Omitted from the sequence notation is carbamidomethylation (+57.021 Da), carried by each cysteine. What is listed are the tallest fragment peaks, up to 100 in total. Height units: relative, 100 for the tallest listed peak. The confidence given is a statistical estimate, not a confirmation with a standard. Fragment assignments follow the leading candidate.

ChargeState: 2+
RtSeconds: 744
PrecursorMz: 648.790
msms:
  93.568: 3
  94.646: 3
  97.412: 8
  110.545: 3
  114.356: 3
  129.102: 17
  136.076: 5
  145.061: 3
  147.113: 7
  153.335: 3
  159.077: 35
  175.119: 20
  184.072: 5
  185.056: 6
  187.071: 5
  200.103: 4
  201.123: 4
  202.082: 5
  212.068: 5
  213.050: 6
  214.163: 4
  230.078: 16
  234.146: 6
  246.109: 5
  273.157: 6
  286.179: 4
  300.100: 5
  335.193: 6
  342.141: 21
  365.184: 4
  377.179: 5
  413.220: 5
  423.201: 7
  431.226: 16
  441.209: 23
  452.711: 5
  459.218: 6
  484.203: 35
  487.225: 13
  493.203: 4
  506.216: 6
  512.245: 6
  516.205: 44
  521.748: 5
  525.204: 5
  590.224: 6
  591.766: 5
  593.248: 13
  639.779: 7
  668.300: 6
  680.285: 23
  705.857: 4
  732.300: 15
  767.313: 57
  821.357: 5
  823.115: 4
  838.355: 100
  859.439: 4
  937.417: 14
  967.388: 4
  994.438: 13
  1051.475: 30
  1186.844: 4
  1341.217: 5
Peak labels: y8 = 838.355; y7 = 767.313; b2 = 159.077; y11 = 1051.475; y6 = 680.285; b6-H2O = 441.209; b5-H2O = 342.141; y1 = 175.119; a6 = 431.226; y9 = 937.417; y10 = 994.438; y5 = 593.248; precursor-H2O++ = 639.779; b6 = 459.218; b7-H2O = 512.245; y4 = 506.216; GSG internal = 202.082; GSG-H2O internal = 184.072; b3 = 246.109; y3 = 377.179; GS internal = 145.061
Possible identities:
1. TGSGGVASSSESN[+0.9840]R: firm
Modified residues: deamidation on N13 | Elemental formula: C48H81N17O25 | From protein: Splicing factor 3A subunit 2 (SF3A2, Q15428) | Taxon: Homo sapiens | Measured neutral mass: 1295.565 Da | Order not shown by the fragments: T1-G2, S12-N13

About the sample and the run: This sample is of Homo sapiens origin. The proteins were cleaved with trypsin. The experiment used HCD for fragmentation.